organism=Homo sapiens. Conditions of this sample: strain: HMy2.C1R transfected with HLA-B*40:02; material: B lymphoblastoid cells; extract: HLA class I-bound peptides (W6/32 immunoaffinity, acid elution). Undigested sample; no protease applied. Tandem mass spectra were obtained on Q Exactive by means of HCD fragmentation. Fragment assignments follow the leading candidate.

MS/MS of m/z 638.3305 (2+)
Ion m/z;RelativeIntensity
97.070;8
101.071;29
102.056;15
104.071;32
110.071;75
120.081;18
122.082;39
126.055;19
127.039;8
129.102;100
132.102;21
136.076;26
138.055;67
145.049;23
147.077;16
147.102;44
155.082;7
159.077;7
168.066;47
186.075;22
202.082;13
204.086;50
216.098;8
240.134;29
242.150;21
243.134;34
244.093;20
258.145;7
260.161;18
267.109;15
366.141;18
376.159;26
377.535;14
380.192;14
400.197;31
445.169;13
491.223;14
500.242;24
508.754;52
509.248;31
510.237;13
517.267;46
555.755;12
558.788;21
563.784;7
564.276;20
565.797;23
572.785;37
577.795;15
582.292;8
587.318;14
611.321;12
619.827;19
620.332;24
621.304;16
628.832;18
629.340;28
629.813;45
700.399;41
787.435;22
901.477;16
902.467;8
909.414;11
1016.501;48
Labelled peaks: {"y1 +L": 132.102, "y2 +Q": 260.161, "b2 +KE": 258.145, "b5 +KSN": 587.318, "b6 +I": 700.399, "b7 +S": 787.435, "b8 +N": 901.477, "b9 +D": 1016.501, "b9^2": 508.754, "b10^2 +Q": 572.785, "y2-18": 242.150, "y2-17": 243.134, "b2-18": 240.134, "b9-17^2": 500.242, "b10-18^2": 563.784, "b10-17^2": 564.276, "p-17^2": 629.813, "int. SNDQ": 445.169, "immonium Q": 101.071, "immonium E": 102.056}
Plausible peptides:
- KEKSNISNDQL: very strong, 99%
PTMs: none; Molecular formula: C52H90N16O21; Precursor mass error: -0.2 ppm; Intensity explained: 32%; Cleavages seen: 7 of 10; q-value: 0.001; From protein: Fanconi anemia group D2 protein (FANCD2, Q9BXW9); Position in protein: 1172-1182; Protein's organism: Homo sapiens; Observed mass: 1274.646 Da